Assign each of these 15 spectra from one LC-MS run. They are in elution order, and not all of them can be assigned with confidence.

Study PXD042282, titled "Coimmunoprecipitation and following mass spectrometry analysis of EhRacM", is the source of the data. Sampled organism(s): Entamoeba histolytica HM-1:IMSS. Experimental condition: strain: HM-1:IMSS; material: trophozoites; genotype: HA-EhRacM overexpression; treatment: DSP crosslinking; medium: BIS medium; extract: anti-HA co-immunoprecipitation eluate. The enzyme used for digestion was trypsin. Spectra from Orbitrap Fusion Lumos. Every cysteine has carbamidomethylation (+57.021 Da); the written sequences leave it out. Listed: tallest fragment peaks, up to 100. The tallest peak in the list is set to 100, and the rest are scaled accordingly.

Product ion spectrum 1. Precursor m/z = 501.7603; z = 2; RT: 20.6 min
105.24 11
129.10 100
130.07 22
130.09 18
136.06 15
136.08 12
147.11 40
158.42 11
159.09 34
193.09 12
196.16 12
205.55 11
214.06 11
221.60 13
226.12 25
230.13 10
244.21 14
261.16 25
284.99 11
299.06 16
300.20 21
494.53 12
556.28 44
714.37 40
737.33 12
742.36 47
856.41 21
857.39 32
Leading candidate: TRNPSWNK
Confidence: 40%
Alternatives: KGICPWNK [15%]
Measured neutral mass: 1001.506 Da
What each peak is, assuming the first:
- 147.11: y1
- 261.16: y2
- 556.28: b5
- 742.36: b6
- 856.41: b7
- 129.10: y1-H2O
- 130.09: y1-NH3
- 714.37: a6
- 159.09: immonium W

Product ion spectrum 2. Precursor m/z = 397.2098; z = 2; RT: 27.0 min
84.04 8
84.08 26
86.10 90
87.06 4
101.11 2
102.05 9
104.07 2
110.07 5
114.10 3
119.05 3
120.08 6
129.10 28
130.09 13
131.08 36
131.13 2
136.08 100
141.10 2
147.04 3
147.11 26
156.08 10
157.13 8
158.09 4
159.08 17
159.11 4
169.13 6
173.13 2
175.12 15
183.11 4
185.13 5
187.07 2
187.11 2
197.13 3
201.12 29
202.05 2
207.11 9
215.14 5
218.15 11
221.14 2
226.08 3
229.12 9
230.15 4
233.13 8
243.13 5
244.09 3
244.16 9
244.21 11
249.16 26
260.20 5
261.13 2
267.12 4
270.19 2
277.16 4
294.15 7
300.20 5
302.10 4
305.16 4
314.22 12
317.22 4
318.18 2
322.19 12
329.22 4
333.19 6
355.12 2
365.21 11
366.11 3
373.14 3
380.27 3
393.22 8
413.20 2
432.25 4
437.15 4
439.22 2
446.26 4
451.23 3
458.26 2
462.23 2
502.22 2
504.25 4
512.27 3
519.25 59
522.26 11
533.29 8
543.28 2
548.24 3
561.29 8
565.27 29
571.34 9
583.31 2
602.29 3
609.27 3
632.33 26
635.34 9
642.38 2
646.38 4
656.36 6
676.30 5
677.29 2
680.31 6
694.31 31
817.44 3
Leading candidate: SALEVM(ox)K
Confidence: 80%
Measured neutral mass: 792.405 Da
What each peak is:
- 147.11: y1
- 294.15: y2
- 393.22: y3
- 522.26: y4
- 635.34: y5
- 318.18: y5++
- 159.08: b2
- 129.10: y1-H2O
- 130.09: y1-NH3
- 230.15: y2-CH4SO
- 329.22: y3-CH4SO
- 458.26: y4-CH4SO
- 504.25: y4-H2O
- 571.34: y5-CH4SO
- 642.38: y6-CH4SO
- 583.31: b6-CH4SO
- 131.08: a2
- 244.16: a3
- 365.21: parent-CH4SO++
- 84.04: immonium E-H2O
- 84.08: immonium K-NH3
- 86.10: immonium L/I
- 101.11: immonium K
- 102.05: immonium E

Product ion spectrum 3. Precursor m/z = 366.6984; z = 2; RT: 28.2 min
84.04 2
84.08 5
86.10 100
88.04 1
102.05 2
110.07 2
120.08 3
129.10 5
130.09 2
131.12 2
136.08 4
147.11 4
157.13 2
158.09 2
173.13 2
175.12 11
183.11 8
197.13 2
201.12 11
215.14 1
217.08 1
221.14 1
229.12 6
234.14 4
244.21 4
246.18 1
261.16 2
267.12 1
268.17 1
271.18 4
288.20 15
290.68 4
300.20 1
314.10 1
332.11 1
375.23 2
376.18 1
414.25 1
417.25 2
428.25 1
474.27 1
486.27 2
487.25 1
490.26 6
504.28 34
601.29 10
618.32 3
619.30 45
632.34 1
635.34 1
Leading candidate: no reliable match
Measured neutral mass: 731.382 Da

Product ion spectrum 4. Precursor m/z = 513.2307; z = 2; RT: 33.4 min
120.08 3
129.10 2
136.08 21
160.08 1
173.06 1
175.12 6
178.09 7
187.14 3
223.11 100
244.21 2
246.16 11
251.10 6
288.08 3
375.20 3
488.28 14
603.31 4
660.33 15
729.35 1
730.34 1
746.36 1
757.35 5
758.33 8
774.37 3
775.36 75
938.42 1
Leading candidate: DKEEYDAR
Confidence: 30%
Measured neutral mass: 1024.447 Da
What each peak is:
- 175.12: y1
- 246.16: y2
- 136.08: immonium Y
Probable co-eluting peptide: SYNGDLEAR, 2+, precursor 512.74. Ions: b2 251.10, y3 375.20, y4 488.28, y5 603.31, y6 660.33, y7 774.37

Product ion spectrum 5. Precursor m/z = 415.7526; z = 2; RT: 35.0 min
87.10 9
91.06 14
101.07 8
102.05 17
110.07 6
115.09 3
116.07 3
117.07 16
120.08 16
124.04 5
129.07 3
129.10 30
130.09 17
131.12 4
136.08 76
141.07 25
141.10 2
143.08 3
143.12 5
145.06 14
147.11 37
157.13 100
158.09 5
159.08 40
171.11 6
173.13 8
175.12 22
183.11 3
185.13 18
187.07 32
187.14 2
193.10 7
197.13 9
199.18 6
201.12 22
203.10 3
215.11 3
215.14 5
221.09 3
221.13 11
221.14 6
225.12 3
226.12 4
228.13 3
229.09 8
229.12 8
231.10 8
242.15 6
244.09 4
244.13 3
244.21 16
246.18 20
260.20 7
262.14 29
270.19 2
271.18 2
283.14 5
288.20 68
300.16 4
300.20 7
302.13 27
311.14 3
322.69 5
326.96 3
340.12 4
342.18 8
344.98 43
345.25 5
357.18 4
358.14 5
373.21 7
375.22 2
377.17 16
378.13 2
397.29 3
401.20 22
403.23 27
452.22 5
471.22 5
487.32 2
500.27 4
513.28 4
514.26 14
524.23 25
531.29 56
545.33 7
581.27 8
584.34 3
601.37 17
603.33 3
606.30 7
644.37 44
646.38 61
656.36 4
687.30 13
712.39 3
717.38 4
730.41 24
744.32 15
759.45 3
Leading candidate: AITEAVVK
Confidence: 90%
Modifications: none | Elemental formula: C37H67N9O12 | Backbone bonds with an ion: 6 of 7 | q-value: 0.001 | Measured neutral mass: 829.491 Da | Order not fixed by the main ion series: E4-A5
What each peak is:
- 147.11: y1
- 246.18: y2
- 345.25: y3
- 545.33: y5
- 646.38: y6
- 759.45: y7
- 185.13: b2
- 129.10: y1-H2O
- 130.09: y1-NH3
- 157.13: a2
- 102.05: immonium E
Probable co-eluting peptide: GEIQDLR, 2+, precursor 415.72. Ions: y1 175.12, b2 187.07, y2 288.20, b3 300.16, y3 403.23, y4 531.29, y5 644.37

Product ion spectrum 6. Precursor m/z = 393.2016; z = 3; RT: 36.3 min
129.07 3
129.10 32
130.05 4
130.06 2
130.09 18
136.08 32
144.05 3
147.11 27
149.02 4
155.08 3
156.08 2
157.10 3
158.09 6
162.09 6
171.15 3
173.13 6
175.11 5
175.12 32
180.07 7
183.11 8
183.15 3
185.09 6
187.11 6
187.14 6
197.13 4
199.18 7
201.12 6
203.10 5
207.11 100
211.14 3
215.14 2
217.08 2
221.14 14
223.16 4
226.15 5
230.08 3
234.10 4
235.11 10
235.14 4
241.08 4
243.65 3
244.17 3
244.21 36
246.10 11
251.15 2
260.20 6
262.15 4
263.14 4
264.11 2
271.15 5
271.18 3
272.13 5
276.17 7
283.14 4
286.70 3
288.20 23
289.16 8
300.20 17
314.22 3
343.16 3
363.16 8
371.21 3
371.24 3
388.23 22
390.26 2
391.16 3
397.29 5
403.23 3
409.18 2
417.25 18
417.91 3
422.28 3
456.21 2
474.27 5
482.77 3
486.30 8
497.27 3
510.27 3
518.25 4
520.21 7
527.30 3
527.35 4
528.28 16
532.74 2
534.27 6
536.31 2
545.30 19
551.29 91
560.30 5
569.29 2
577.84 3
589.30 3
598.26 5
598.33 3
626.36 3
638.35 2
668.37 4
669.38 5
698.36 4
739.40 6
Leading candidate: M(ox)KDELQELR
Confidence: 90%
Modifications: oxidation on M1 | Elemental formula: C48H84N14O18S | Backbone bonds with an ion: 6 of 8 | Measured neutral mass: 1176.583 Da | Order not fixed by the main ion series: M1-D3
What each peak is:
- 175.12: y1
- 288.20: y2
- 417.25: y3
- 545.30: y4
- 391.16: b3
- 520.21: b4
- 158.09: y1-NH3
- 271.18: y2-NH3
- 527.30: y4-H2O
- 528.28: y4-NH3
- 456.21: b4-CH4SO
- 589.30: parent++

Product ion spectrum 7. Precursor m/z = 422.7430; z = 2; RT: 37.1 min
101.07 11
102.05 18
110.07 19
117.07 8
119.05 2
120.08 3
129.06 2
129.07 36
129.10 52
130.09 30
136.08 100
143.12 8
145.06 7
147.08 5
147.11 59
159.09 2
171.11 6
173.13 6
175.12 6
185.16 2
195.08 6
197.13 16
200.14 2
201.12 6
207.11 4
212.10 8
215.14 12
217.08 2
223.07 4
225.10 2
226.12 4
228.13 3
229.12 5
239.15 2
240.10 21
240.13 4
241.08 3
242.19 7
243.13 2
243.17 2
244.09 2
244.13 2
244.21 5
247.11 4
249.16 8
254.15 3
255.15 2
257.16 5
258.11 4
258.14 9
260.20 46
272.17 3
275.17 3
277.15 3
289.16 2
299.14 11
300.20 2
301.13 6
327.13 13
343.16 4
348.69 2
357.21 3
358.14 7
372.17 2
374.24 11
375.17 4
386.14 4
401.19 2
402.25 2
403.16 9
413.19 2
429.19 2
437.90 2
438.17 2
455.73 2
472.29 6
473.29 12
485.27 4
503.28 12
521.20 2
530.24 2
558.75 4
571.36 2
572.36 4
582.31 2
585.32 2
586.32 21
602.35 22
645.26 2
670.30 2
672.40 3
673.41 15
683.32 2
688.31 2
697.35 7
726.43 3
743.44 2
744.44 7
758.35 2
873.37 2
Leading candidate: EIVENIK
Confidence: 45%
Alternatives: EIVENLK [45%]
Measured neutral mass: 843.471 Da
What each peak is, assuming the first:
- 147.11: y1
- 260.20: y2
- 374.24: y3
- 503.28: y4
- 602.35: y5
- 243.13: b2
- 129.10: y1-H2O
- 130.09: y1-NH3
- 242.19: y2-H2O
- 243.17: y2-NH3
- 357.21: y3-NH3
- 485.27: y4-H2O
- 585.32: y5-NH3
- 102.05: a1
- 215.14: a2
- 343.16: internal VEN

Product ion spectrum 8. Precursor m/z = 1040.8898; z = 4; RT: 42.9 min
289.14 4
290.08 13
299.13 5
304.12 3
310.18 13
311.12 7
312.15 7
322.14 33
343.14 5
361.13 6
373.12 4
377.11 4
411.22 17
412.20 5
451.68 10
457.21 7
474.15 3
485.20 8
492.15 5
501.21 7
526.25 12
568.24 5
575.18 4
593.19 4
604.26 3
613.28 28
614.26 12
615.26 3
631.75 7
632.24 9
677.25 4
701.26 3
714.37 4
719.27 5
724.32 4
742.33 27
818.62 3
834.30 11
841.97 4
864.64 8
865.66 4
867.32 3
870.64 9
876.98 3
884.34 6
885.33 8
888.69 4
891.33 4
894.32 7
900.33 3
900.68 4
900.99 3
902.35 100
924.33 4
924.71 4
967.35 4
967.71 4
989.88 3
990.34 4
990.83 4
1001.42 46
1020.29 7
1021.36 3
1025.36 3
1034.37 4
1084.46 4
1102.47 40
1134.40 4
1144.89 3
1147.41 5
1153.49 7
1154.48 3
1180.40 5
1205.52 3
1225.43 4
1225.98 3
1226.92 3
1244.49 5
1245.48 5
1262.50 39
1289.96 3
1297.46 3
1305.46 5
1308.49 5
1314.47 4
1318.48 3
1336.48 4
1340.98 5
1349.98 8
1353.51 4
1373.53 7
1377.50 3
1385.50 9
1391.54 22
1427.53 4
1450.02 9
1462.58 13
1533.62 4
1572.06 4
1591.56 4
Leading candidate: unassigned
Measured neutral mass: 4159.530 Da

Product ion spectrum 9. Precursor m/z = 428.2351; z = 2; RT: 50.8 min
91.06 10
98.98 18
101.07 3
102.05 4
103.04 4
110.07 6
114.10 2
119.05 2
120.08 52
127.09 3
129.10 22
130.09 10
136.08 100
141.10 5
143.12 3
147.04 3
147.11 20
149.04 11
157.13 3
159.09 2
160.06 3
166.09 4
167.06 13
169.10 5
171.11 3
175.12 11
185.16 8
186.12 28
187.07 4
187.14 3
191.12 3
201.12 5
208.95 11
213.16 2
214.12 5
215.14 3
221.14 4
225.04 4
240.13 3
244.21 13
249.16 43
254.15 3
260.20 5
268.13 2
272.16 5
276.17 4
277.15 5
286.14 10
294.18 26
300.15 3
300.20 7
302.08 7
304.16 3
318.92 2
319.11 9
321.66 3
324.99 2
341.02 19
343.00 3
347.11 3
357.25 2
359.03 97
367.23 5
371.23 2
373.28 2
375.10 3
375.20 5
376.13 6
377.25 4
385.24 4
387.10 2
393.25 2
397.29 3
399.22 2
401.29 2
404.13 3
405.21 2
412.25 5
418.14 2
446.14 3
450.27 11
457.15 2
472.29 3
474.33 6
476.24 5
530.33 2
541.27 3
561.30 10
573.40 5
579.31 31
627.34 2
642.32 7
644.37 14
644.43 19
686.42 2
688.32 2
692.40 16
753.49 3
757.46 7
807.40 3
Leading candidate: YIEGVFK
Confidence: 98%
Modifications: none | Elemental formula: C42H62N8O11 | Backbone bonds with an ion: 6 of 6 | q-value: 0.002 | Protein's organism: Entamoeba histolytica | Measured neutral mass: 854.456 Da | Order not fixed by the main ion series: none
What each peak is:
- 147.11: y1
- 294.18: y2
- 393.25: y3
- 450.27: y4
- 579.31: y5
- 692.40: y6
- 277.15: b2
- 129.10: y1-H2O
- 130.09: y1-NH3
- 276.17: y2-H2O
- 561.30: y5-H2O
- 249.16: a2
- 268.13: internal EGV-H2O
- 286.14: internal EGV
- 300.15: internal IEG
- 399.22: internal IEGV
- 102.05: immonium E
- 120.08: immonium F
- 136.08: immonium Y
Probable co-eluting peptide: VLNELIR, 2+, precursor 428.77. Ions: y1 175.12, b2 213.16, y3 401.29, y4 530.33, y5 644.37, y6 757.46

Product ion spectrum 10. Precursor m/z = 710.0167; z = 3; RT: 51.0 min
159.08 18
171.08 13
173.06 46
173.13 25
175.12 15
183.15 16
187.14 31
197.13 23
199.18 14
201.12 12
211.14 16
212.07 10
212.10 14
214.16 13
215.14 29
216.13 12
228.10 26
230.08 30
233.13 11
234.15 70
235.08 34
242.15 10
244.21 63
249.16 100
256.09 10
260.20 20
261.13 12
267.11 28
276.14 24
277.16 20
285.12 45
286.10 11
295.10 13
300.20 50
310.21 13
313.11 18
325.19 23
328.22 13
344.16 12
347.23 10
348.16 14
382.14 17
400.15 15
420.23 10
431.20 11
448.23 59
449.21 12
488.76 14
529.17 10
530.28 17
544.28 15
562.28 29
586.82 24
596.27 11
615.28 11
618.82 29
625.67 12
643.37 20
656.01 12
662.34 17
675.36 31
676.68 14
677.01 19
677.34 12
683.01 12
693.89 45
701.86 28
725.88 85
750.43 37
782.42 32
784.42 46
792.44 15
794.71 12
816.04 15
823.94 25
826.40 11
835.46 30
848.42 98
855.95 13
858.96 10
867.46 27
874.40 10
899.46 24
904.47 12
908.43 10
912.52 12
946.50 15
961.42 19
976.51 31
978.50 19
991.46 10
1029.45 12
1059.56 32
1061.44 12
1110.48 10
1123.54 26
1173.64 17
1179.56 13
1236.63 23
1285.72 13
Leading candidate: not identified
Measured neutral mass: 2127.028 Da

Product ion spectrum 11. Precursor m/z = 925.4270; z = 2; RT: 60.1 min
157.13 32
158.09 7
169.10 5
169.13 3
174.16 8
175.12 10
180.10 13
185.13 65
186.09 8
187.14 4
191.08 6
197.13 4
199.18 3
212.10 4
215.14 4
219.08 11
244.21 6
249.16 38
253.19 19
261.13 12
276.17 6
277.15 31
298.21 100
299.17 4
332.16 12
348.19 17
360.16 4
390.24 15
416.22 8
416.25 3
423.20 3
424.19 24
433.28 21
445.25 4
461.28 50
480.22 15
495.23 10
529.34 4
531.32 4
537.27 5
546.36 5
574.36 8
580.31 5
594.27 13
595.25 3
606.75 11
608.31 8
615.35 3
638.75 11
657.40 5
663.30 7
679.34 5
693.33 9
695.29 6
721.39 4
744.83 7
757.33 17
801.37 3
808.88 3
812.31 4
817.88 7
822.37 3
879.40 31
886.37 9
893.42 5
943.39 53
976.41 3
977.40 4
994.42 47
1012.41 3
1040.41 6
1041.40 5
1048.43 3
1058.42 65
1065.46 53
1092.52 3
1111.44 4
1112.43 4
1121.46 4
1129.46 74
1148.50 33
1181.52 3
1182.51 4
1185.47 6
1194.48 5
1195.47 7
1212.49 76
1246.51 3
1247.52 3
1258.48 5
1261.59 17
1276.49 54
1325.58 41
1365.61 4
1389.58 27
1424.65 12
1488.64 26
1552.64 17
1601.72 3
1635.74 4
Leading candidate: not identified
Measured neutral mass: 1848.839 Da

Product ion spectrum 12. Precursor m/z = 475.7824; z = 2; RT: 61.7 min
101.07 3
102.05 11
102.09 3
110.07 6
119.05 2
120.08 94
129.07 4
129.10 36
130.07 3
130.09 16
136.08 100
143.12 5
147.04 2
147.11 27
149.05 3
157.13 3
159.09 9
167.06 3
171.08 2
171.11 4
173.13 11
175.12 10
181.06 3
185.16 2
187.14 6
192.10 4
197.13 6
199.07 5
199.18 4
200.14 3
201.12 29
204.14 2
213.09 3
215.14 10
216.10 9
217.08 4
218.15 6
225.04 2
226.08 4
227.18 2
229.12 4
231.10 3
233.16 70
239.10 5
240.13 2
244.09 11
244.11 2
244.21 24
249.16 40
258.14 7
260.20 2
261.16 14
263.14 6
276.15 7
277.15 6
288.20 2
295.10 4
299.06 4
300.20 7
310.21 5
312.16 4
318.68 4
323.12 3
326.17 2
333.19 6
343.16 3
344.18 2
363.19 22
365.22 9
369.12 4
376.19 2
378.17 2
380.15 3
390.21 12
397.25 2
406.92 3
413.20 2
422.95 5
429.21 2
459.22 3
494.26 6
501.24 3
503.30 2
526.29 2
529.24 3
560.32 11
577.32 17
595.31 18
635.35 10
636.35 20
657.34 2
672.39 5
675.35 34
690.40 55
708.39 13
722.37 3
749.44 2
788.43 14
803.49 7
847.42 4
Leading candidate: FILTISEK
Confidence: 95%
Modifications: none | Elemental formula: C45H75N9O13 | Backbone bonds with an ion: 6 of 7 | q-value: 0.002 | Protein's organism: Entamoeba histolytica | Measured neutral mass: 949.550 Da | Order not fixed by the main ion series: T4-I5
What each peak is:
- 147.11: y1
- 276.15: y2
- 363.19: y3
- 577.32: y5
- 690.40: y6
- 803.49: y7
- 261.16: b2
- 129.10: y1-H2O
- 130.09: y1-NH3
- 258.14: y2-H2O
- 672.39: y6-H2O
- 233.16: a2
- 102.05: immonium E
- 120.08: immonium F

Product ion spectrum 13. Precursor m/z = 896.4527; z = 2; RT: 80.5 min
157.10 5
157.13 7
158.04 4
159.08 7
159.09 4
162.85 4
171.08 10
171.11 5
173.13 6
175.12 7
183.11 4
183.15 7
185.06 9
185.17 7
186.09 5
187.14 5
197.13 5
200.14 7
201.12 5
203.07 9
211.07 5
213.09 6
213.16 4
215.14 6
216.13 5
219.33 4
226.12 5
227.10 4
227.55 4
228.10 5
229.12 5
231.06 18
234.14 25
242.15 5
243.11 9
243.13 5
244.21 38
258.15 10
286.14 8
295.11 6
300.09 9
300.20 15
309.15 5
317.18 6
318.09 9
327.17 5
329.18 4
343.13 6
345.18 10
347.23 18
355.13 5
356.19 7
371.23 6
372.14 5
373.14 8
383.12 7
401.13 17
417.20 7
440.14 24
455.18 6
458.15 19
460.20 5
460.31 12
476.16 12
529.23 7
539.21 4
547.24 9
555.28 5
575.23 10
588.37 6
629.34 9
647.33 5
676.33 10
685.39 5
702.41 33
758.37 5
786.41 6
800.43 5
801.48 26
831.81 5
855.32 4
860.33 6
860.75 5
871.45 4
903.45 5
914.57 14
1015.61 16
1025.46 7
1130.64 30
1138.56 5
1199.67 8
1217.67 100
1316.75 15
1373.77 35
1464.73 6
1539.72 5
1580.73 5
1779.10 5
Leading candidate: not identified
Measured neutral mass: 1790.891 Da

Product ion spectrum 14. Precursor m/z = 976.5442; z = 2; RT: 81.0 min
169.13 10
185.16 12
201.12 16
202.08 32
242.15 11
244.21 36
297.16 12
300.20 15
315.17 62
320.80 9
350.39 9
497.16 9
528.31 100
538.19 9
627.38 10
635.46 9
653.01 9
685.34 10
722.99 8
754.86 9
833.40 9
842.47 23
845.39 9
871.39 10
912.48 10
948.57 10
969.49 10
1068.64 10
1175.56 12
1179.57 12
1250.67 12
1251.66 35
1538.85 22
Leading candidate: unassigned
Measured neutral mass: 1951.074 Da

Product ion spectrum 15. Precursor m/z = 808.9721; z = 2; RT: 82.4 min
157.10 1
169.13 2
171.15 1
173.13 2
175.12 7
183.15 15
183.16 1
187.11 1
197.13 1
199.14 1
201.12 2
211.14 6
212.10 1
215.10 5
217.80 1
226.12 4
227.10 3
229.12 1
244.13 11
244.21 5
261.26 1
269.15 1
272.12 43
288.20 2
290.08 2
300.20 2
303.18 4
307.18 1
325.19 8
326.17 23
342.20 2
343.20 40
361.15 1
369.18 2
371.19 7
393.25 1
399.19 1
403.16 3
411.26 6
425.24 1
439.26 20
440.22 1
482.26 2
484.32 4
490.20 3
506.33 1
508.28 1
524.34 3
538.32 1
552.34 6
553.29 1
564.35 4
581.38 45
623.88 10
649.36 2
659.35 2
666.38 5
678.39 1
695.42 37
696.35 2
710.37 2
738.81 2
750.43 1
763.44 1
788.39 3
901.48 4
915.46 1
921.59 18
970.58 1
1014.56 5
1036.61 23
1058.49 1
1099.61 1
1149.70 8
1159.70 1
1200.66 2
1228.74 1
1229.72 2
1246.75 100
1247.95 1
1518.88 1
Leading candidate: none found
Measured neutral mass: 1615.930 Da